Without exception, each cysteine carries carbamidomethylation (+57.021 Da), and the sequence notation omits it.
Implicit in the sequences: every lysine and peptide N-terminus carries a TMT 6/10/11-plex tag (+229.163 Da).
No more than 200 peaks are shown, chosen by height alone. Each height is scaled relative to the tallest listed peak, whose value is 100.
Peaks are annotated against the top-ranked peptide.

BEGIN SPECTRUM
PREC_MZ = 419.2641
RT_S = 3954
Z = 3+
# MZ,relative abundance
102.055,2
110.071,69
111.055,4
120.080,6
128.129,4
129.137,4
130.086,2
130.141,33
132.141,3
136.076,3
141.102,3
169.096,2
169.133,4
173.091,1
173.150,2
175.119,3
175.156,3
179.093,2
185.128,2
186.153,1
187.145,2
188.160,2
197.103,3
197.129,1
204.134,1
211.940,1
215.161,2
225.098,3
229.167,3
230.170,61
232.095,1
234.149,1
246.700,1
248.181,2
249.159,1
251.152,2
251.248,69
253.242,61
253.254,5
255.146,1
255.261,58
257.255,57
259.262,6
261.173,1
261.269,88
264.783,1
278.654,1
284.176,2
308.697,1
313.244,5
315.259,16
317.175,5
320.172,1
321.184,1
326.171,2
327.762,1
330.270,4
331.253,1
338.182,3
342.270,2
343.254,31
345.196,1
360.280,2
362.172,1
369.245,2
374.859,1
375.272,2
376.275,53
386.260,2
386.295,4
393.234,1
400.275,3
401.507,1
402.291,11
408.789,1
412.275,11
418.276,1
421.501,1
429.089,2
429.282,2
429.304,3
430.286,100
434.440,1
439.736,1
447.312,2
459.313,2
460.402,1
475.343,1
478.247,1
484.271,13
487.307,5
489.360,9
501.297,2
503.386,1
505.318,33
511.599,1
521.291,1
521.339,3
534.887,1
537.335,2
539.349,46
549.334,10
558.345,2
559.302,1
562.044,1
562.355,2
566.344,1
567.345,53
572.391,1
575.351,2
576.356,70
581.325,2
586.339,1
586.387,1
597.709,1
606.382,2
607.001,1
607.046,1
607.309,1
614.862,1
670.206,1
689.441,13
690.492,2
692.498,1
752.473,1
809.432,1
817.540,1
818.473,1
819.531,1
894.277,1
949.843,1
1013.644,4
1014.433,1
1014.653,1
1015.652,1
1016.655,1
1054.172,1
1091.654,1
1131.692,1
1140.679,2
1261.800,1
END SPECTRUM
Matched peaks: 376.275: y(1) +K; 505.318: y(2) +E; 576.356: y(3) +A; 689.441: y(4) +L; 343.254: b(1) +I; 430.286: b(2) +S; 567.345: b(3) +H; 284.176: b(3)++; 487.307: y(2)-H2O; 558.345: y(3)-H2O; 412.275: b(2)-H2O; 549.334: b(3)-H2O; 315.259: a(1); 402.291: a(2); 539.349: a(3); 185.128: internal LA; 197.103: internal SH-CO; 225.098: internal SH; 251.152: internal HL; 320.172: internal SHL-H2O; 338.182: internal SHL; 102.055: immonium E; 110.071: immonium H; 230.170: tag ion; 128.129: reporter; 129.137: reporter; 130.141: reporter
ID: ISHLAEK - almost certain, 98%
PTMs: only the fixed ones
Molecular formula: C51[13C]8H100N12[15N]2O15
Mass error: +0.2 ppm
Intensity explained: 54%
Backbone bonds with an ion: 6 of 6
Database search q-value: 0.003
Source protein: Uncharacterized protein (MGAL_10B031123, A0A8B6G7P5)
Protein's organism: Mytilus galloprovincialis
Measured neutral mass: 1254.770 Da
Residues whose order the peaks leave open: none

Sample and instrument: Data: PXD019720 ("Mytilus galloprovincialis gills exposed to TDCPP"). Sample source (organism): Mytilus galloprovincialis. Experimental condition: run type: fraction series; material: gills; mixed conditions: control, solvent control (acetone) and TDCPP 10 µg/L at 7 and 28 days; extract: high pH reversed-phase peptide fraction; fraction: fraction 5. Enzymatic digestion was performed using trypsin. The experiment used LTQ Orbitrap Elite as its mass spectrometer.